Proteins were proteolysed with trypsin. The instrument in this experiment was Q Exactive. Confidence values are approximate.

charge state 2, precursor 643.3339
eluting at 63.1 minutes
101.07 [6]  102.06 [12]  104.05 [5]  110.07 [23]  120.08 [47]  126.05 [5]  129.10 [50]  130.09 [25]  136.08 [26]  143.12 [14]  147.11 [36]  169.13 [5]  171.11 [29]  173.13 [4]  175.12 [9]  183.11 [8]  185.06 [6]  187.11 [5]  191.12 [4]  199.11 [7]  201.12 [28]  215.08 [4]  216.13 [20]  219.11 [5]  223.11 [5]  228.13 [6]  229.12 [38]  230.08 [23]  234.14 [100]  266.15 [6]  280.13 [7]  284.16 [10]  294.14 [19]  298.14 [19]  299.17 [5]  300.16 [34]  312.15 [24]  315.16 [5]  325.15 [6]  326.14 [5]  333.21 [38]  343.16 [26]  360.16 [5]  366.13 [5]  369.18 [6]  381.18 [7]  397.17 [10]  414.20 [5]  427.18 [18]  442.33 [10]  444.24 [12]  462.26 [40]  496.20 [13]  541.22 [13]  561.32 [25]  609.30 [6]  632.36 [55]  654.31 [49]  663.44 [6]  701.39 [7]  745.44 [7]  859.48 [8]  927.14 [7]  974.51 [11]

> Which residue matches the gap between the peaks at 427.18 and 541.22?
The residue mass of asparagine (N) is 114.04, which matches the gap of 114.04.

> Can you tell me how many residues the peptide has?
Peptide length = 12 residues.

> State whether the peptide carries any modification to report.
Yes, the peptide is modified: cyclisation to pyroglutamate on the N-terminus.

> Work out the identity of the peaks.
ion	m/z
y1 +K	147.11
y2 +S	234.14
y3 +V	333.21
y4 +E	462.26
y5 +V	561.32
y6 +A	632.36
y7 +L	745.44
y8 +N	859.48
y9 +D	974.51
b3 +(pyro)-QSI	312.15
b4 +D	427.18
b5 +N	541.22
b6 +L	654.31
y1-H2O	129.10
y1-NH3	130.09
y2-H2O	216.13
y4-H2O	444.24
b3-H2O	294.14
a3	284.16
int AV-CO	143.12
int AV	171.11
int SI-CO	173.13
int SI-H2O	183.11
int VS	187.11
int SI	201.12
int NL	228.13
int ID	229.12
int DN	230.08
int NLA	299.17
int AVE	300.16
int IDN	343.16
int DNLA	414.20
immonium Q	101.07
immonium E	102.06

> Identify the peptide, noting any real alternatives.
  (pyro)-QSIDNLAVEVSK	99%

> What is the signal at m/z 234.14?
m/z 234.14 is labelled y2, which refers to the last 2 residues (SK), charge 1+.

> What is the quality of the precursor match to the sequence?
Calculated m/z: 643.3353; error: -2.3 ppm.

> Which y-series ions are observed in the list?
y1, y2, y3, y4, y5, y6, y7, y8 and y9.